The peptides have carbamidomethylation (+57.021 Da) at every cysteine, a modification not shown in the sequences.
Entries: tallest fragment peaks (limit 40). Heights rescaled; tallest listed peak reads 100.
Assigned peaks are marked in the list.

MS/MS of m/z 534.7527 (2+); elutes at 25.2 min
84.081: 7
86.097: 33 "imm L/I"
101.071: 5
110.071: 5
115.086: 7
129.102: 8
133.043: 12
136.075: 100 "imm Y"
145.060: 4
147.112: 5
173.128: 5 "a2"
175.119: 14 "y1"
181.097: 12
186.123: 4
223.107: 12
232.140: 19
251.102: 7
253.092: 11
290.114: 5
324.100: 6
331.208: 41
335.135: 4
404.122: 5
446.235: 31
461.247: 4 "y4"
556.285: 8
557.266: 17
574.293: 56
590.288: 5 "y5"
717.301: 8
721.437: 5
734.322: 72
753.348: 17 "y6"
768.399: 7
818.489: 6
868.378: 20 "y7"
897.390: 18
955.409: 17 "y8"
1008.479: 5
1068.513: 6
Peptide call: LSDYENATR
ID confidence: very strong, 99%
Close rivals: none found
PTMs: none | Calculated monoisotopic mass: 1067.4884 Da | Order not shown by the fragments: N6-T8
Likely also present: GDYCQDVGR (2+), giving y2 232.140, y3 331.208, y4 446.235, y5 574.293, y6 734.322, y7 897.390

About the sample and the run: Material from Schistosoma mansoni was analysed. Sample details: material: esophageal fragment of adult worm; time: adult, 45 days after mouse infection. The proteins were cleaved with trypsin. The measurements were made on Q Exactive HF.